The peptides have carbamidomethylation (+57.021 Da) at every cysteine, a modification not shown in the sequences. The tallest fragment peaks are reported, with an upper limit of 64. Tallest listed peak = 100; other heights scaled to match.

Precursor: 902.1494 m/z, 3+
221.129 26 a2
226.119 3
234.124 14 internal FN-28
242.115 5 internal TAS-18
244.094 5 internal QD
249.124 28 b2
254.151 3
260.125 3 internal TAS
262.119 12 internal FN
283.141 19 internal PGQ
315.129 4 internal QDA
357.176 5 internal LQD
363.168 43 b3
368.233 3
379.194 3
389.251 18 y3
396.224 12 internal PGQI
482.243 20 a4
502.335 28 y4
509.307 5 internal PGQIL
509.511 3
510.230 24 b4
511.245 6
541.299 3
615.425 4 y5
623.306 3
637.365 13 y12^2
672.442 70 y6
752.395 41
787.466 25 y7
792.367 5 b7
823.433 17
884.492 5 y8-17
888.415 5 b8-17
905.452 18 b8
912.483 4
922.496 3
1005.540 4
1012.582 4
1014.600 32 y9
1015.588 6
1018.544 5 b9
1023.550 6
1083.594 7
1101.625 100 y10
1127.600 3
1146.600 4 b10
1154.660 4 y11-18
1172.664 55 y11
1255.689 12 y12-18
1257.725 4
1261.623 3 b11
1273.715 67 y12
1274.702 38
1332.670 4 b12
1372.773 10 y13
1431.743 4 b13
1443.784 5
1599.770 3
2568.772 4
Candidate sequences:
1. TFNFPGQILQDAVTASLNDGILTIR, probability 99%
PTMs: none; Elemental formula: C121H194N32O38; Calculated mass: 2703.4232 Da; Mass error: +1.2 ppm; Intensity explained: 80%; Bond coverage: 18 of 24

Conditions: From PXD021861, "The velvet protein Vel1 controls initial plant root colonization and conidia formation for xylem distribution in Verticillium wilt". Sample from Verticillium dahliae JR2. Experimental condition: strain: JR2; material: mycelium; medium: potato dextrose medium; time: 72 h growth; extract: GFP-Trap affinity pull-down. Digestion: trypsin. Analysis was carried out on Q Exactive HF. Fragment peaks have been charge-reduced to 1+ wherever their charge could be determined.